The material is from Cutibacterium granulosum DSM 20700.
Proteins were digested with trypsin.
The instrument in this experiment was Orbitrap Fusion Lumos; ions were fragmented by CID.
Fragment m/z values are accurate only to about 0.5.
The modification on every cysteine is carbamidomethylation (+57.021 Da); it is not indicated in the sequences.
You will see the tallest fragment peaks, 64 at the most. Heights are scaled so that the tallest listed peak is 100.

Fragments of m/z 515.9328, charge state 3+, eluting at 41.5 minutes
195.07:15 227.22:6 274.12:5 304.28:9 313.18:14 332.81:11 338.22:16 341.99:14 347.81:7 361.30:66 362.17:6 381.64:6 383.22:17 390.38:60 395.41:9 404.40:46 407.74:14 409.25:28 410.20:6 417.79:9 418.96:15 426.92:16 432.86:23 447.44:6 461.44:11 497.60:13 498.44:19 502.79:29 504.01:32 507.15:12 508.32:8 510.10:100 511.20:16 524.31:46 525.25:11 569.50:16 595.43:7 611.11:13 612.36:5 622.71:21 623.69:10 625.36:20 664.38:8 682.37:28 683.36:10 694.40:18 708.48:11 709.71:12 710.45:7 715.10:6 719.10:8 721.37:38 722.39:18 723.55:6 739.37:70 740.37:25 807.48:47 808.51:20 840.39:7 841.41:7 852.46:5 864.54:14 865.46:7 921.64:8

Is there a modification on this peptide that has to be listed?
No, none.

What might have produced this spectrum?
VGTHLWLGGTDAYR (prob. 0.99)

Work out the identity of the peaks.
313.18 y5 2+
338.22 y2
347.81 b6 2+
361.30 y7-H2O 2+
395.41 b7-H2O 2+ or b4
404.40 b7 2+
409.25 y3
410.20 y3 isotope
426.92 y8 2+
432.86 b8 2+
461.44 b9 2+
502.79 b10-H2O 2+
510.10 precursor-H2O 3+
524.31 y4
525.25 y4 isotope
569.50 b11 2+
625.36 y5
664.38 y6-H2O
682.37 y6
683.36 y6 isotope
694.40 b6
739.37 y7
740.37 y7 isotope
807.48 b7
808.51 b7 isotope
852.46 y8
864.54 b8
865.46 b8 isotope
921.64 b9

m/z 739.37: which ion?
What appears at m/z 739.37 is y7, namely the last 7 residues (GGTDAYR), charge 1+.

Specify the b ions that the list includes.
b6, b7, b8, b9 and b11.

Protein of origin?
Alanine racemase, N-terminal domain-containing protein (H641_02753, U1FEG0), residues 211 to 224 (other genes whose proteins hold it: 1).